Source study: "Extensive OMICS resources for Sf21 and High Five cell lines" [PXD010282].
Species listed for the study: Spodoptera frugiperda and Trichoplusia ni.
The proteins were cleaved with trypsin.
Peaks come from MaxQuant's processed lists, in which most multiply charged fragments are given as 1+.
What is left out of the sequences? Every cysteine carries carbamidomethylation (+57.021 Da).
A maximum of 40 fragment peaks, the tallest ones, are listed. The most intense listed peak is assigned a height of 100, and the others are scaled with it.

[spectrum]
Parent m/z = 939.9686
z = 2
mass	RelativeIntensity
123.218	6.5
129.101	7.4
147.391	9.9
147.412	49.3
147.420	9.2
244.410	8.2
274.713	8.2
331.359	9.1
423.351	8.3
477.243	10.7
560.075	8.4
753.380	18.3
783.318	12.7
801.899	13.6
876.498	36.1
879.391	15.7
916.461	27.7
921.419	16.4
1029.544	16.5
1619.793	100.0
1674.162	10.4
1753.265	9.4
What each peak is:
- y5, 477.24
- y7, 753.38
- y8, 916.46
- y9, 1029.54
- y14, 1619.79
- y14-17(2+), 801.90
Suggested sequence: MKPNQNHIYYIAGSSR
Conf.: 90%
Other candidates: none in contention
Modifications: none
Chemical formula: C82H127N25O24S
Theoretical neutral mass: 1877.9207 Da
Mass error: +1.1 ppm
Backbone bonds with an ion: 5 of 15
Neutral mass: 1877.923 Da
Residues the ladder does not order: M1-K2, P3-H7, Y10-I11, A12-R16